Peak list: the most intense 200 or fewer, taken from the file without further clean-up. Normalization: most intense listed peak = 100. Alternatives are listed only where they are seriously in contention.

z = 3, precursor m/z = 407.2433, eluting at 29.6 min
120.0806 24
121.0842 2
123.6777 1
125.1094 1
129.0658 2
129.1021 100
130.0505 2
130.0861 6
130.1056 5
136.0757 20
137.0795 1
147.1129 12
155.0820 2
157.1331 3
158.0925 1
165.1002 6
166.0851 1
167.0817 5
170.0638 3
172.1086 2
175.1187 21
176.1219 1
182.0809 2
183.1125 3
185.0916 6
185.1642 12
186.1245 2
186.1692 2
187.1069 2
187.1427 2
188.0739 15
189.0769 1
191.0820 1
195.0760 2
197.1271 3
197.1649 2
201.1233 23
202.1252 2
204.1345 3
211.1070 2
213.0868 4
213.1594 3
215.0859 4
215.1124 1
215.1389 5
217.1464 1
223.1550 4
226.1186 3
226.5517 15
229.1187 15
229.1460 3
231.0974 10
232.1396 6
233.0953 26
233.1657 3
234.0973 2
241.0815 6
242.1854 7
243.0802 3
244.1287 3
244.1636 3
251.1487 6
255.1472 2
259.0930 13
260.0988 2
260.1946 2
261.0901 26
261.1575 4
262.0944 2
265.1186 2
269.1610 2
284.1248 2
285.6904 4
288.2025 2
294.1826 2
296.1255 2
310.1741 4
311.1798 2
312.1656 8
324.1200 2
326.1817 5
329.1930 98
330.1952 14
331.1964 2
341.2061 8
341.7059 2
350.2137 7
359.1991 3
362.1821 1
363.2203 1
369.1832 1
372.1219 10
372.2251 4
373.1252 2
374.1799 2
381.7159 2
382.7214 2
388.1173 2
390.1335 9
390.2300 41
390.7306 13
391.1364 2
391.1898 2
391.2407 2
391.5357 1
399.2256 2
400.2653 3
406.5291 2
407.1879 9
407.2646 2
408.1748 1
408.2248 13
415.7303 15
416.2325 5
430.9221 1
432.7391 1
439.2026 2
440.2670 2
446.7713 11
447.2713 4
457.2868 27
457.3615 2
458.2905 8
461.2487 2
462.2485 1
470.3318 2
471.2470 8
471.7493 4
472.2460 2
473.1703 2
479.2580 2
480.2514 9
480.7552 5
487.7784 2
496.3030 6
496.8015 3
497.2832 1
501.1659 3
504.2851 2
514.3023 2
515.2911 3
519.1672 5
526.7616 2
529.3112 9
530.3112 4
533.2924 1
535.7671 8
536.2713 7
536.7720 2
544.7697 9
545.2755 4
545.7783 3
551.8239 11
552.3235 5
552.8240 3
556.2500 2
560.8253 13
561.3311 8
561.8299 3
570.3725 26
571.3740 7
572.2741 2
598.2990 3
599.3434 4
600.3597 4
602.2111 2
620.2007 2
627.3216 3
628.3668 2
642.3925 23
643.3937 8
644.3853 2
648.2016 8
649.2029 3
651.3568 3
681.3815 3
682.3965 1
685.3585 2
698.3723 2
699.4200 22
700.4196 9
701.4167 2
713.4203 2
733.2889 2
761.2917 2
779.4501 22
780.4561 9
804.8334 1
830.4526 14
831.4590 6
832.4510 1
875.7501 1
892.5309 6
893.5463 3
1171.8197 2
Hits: {"VEVIHLERPK": "99%"}
Modifications: none; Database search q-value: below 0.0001; Protein match: CRISPR system Cms protein Csm5 (Ferpe_1550, H9UDM4); Order taken from the database: none
Explained peaks: 147.11 = y1, 244.16 = y2, 400.27 = y3, 529.31 = y4, 642.39 = y5, 779.45 = y6, 390.23 = y6 2+, 892.53 = y7, 446.77 = y7 2+, 496.30 = y8 2+, 560.83 = y9 2+, 229.12 = b2, 129.10 = y1-H2O, 130.09 = y1-NH3, 381.72 = y6-NH3 2+, 551.82 = y9-H2O 2+, 211.11 = b2-H2O, 310.17 = b3-H2O, 201.12 = a2, 479.26 = EVIH internal, 130.11 = y1-H2O isotope, 202.13 = a2 isotope, 311.18 = b3-H2O isotope, 390.73 = y6 2+ isotope, 447.27 = y7 2+ isotope, 496.80 = y8 2+ isotope, 530.31 = y4 isotope, 552.32 = y9-H2O 2+ isotope, 552.82 = y9-H2O 2+ 2nd isotope, 561.33 = y9 2+ isotope, 561.83 = y9 2+ 2nd isotope, 643.39 = y5 isotope, 780.46 = y6 isotope
Probably co-isolated: MEEMELKPGR (3+, m/z 407.20): 175.12 = y1, 232.14 = y2, 261.09 = b2, 329.19 = y3, 390.13 = b3, 457.29 = y4, 570.37 = y5, 830.45 = y7

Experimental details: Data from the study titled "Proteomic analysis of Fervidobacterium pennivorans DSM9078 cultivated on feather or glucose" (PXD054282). Taxon: Fervidobacterium pennivorans DSM 9078. Experimental condition: strain: DSM 9078; genome: CP003260. The digest was prepared with trypsin. Measurements were performed with Orbitrap Exploris 480 as the instrument.